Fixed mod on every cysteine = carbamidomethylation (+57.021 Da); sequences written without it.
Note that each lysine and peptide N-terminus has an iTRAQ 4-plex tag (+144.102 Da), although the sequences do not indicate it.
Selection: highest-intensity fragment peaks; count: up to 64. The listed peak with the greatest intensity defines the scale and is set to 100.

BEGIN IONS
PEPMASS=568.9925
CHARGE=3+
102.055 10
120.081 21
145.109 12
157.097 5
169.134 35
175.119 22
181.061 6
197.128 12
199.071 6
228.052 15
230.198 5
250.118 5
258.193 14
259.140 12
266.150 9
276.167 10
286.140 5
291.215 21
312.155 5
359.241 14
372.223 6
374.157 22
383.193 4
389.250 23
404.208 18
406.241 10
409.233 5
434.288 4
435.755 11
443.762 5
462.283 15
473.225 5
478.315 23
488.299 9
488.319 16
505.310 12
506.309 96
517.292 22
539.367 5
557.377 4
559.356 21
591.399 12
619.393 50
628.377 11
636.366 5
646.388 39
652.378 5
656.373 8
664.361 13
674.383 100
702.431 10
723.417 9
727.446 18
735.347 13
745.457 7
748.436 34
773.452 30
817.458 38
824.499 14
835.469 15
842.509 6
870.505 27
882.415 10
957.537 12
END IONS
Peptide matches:
1. ITFIESPVS[Formyl]AVITR (prob. 85%)
2. something else (prob. 15%)
Elemental formula: C75[13C]3H129N18[15N]O23
Calculated mass: 1703.9580 Da
Precursor error: -1.3 ppm
Share of listed intensity explained: 67%
Backbone bonds with an ion: 13 of 13
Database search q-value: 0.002
Peak annotations: 102.055 (imm. E); 120.081 (imm. F); 145.109 (cleaved tag); 169.134 (PV-CO internal); 175.119 (y1); 197.128 (PV internal); 230.198 (a1); 258.193 (b1); 259.140 (y2-NH3); 276.167 (y2); 286.140 (VS[Formyl]A internal); 312.155 (PVS[Formyl] internal); 359.241 (b2); 372.223 (y3-NH3); 383.193 (PVS[Formyl]A internal); 389.250 (y3); 435.755 (y8^2); 478.315 (a3); 488.299 (b3-H2O); 488.319 (y4); 506.309 (b3); 559.356 (y5); 591.399 (a4); 619.393 (b4); 656.373 (y6-H2O); 674.383 (y6); 748.436 (b5); 773.452 (y7); 817.458 (b6-H2O); 835.469 (b6); 870.505 (y8); 957.537 (y9)

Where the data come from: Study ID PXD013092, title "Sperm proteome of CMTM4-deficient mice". The analysed material came from Mus musculus. Sample details: material: sperm; itraq mix: Cmtm4 knockout and wild type. Protein cleavage by trypsin. Acquired on Q Exactive.